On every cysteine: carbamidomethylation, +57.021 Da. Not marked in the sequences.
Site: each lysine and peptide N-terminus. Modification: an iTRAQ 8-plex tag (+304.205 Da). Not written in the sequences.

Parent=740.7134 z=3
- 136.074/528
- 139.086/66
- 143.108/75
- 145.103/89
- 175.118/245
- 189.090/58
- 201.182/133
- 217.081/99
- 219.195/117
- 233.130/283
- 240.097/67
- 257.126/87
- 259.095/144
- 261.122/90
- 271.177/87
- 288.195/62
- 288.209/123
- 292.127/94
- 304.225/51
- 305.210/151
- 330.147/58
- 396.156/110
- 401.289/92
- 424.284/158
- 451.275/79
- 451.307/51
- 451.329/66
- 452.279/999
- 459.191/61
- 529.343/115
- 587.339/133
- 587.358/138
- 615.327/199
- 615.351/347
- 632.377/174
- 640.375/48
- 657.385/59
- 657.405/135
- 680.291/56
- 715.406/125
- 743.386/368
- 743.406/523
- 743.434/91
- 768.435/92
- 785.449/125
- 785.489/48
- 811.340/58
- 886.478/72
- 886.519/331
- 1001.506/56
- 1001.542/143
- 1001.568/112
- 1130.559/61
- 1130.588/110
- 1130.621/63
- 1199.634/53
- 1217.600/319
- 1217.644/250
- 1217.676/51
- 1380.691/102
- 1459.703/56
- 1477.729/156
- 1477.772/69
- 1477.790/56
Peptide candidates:
- FYQPYSEDTQQQIIR (prob. 99%)
Precursor error: +0.8 ppm
Intensity explained: 61%
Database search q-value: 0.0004
Source protein: AP complex mu/sigma subunit domain-containing protein (AP3S1, A0ABI7ZLW9)
Residues: 19-33
Precursor neutral mass: 2219.118 Da
Residues whose order the peaks leave open: none
Assigned peaks: 175.118 y1, 401.289 y3, 529.343 y4, 657.405 y5, 785.449 y6, 886.519 y7, 1001.542 y8, 1130.588 y9, 1217.600 y10, 1380.691 y11, 1477.729 y12, 452.279 b1, 615.351 b2, 743.406 b3, 271.177 y2-NH3, 640.375 y5-NH3, 768.435 y6-NH3, 1459.703 y12-H2O, 424.284 a1, 587.358 a2, 715.406 a3, 217.081 SE internal, 233.130 PY-CO internal, 257.126 QQ internal, 261.122 PY internal, 292.127 YQ internal, 136.074 Imm-Y

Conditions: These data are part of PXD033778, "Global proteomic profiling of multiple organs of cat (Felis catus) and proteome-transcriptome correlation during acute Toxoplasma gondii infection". The sample originates from Felis catus. Recorded for this sample: time: 7 days post-infection. The protein sample was treated with trypsin for digestion. The instrument used was TripleTOF 5600.